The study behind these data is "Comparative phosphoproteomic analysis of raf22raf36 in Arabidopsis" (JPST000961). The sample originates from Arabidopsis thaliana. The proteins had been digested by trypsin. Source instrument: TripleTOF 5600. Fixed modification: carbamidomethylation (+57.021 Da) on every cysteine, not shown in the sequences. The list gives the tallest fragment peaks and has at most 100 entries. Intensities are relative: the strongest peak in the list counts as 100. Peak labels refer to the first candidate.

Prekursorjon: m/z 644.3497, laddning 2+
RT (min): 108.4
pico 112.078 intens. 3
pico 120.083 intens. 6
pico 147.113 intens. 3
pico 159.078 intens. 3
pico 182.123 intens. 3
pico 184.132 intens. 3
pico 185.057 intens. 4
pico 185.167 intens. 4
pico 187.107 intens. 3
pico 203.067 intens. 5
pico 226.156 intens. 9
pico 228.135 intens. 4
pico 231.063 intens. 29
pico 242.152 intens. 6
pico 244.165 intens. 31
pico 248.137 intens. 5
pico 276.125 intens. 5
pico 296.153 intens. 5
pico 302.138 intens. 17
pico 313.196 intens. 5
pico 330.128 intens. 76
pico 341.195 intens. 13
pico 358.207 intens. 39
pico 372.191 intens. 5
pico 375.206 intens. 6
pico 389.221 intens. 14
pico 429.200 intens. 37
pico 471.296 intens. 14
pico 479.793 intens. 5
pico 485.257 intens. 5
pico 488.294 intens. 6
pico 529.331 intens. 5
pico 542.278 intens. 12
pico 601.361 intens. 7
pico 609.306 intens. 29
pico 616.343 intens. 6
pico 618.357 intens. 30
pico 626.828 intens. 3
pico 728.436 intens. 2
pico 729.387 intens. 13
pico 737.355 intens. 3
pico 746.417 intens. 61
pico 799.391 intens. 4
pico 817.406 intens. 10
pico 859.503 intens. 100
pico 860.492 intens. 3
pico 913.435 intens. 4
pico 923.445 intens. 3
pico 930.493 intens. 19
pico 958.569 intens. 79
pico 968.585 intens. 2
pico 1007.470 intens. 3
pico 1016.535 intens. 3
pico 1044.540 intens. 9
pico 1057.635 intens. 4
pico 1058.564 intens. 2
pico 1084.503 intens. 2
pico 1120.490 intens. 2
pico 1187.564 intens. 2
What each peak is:
imm. F 120.083
y1+ 147.113
a2+ 203.067
y2-H2O+ 226.156
int IN 228.135
b2+ 231.063
y2+ 244.165
a3+ 302.138
b3+ 330.128
y3+ 358.207
int IQF 389.221
b4+ 429.200
y4+ 471.296
y8++ 479.793
y9++ 529.331
b5+ 542.278
y5+ 618.357
y6-NH3+ 729.387
y6+ 746.417
b7-H2O+ 799.391
b7+ 817.406
y7+ 859.503
b8+ 930.493
y8+ 958.569
a9+ 1016.535
b9+ 1044.540
y9+ 1057.635
Interpretation: DDVVIQFINPK
P(correct): 99%
Alternatives: none
Modifications: none
Monoisotopic mass: 1286.6871 Da
Precursor error: -1.7 ppm
Bonds covered: 9 of 10
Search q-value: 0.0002
Neutral mass: 1286.685 Da
Stretches of unproven order: none